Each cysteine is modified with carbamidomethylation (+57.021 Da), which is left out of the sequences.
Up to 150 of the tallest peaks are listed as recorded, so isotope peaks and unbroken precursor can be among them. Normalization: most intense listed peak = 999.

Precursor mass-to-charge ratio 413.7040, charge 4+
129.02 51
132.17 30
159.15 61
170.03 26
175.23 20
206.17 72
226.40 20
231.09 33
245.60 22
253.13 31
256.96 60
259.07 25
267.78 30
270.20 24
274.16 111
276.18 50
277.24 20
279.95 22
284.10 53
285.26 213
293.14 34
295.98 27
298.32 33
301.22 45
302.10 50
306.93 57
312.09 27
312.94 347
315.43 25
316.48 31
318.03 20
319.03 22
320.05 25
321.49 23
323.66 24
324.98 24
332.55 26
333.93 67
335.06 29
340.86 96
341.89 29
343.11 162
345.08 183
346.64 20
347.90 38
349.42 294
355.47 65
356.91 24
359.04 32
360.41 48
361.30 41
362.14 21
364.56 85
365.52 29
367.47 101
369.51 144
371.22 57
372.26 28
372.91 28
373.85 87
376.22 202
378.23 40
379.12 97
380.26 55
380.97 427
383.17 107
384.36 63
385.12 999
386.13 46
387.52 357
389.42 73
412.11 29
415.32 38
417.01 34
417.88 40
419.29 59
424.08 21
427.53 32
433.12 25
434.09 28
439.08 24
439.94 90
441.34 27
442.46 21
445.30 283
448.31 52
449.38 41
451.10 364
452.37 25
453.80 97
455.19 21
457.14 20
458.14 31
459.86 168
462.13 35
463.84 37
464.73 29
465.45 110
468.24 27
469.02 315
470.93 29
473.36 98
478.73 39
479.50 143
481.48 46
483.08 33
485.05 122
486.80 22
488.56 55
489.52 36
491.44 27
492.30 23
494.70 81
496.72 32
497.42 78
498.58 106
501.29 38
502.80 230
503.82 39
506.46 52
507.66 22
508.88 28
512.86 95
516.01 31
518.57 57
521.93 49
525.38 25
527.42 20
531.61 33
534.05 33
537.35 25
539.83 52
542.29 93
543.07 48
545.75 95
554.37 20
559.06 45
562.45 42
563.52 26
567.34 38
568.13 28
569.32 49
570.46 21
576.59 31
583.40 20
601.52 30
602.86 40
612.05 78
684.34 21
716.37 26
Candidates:
1) DWKASKHDDGTHRV (confidence 99%)
PTMs: none; Elemental formula: C70H106N24O23; Theoretical neutral mass: 1650.7863 Da; Precursor error: +0.4 ppm; Bonds covered: 7 of 13; Species: Schizosaccharomyces pombe; Measured neutral mass: 1650.787 Da
Fragment assignments:
* 274.16 = y2
* 285.26 = y5 2+ or b7 3+
* 302.10 = b2
* 312.94 = y8 3+
* 380.97 = b10 3+
* 451.10 = y12 3+
* 469.02 = y8 2+
* 485.05 = b8 2+
* 501.29 = b4
* 542.29 = b9 2+
* 569.32 = y5
* 570.46 = y5 isotope
* 684.34 = y6
* 716.37 = b6

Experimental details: Species sampled: Schizosaccharomyces pombe OY26. The sample: strain: oy26; material: whole cell lysate; extract: in-gel digest with AspN. The peptides come from proteins digested with Asp-N. The mass spectrometer used was LTQ Orbitrap Elite, with CID as the fragmentation method. Expect fragment mass errors of up to 0.5 m/z.